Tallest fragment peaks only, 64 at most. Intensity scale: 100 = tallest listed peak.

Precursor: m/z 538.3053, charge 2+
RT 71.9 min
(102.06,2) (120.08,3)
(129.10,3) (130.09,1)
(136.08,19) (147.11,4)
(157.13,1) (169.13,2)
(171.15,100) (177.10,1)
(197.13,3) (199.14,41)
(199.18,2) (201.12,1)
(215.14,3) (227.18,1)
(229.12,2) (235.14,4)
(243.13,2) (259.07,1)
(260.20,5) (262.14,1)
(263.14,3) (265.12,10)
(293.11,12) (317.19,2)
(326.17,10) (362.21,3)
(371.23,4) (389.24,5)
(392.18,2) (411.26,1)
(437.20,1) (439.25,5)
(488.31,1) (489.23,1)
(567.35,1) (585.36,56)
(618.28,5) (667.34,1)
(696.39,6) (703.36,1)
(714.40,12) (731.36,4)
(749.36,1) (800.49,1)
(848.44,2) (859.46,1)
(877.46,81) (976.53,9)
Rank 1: VVYEPVELK
Confidence: secure, 99%
Molecular formula: C51H82N10O15
Monoisotopic mass: 1074.5961 Da
Mass error: -0.1 ppm
Matched intensity: 93%
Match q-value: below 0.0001
Precursor neutral mass: 1074.596 Da
Order not shown by the fragments: none
Fragment annotation: Imm-E = 102.06, y1-H2O = 129.10, y1-NH3 = 130.09, Imm-Y = 136.08, y1 = 147.11, int. PV-CO = 169.13, a2 = 171.15, int. PV = 197.13, b2 = 199.14, int. VE-CO = 201.12, int. EL-CO = 215.14, int. VE = 229.12, int. VY-CO = 235.14, int. EL = 243.13, y2 = 260.20, int. VY = 263.14, int. YE-CO = 265.12, int. YE = 293.11, int. EPV = 326.17, b3 = 362.21, y3-H2O = 371.23, y3 = 389.24, int. VYE = 392.18, int. PVEL = 439.25, y4 = 488.31, int. VYEP = 489.23, y5-H2O = 567.35, y5 = 585.36, y6-H2O = 696.39, y6 = 714.40, y7-H2O = 859.46, y7 = 877.46, y8 = 976.53

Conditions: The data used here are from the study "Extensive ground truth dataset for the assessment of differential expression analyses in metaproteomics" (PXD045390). Protein digestion was performed with trypsin. Instrument used: Orbitrap Exploris 480. Fragmentation used: HCD.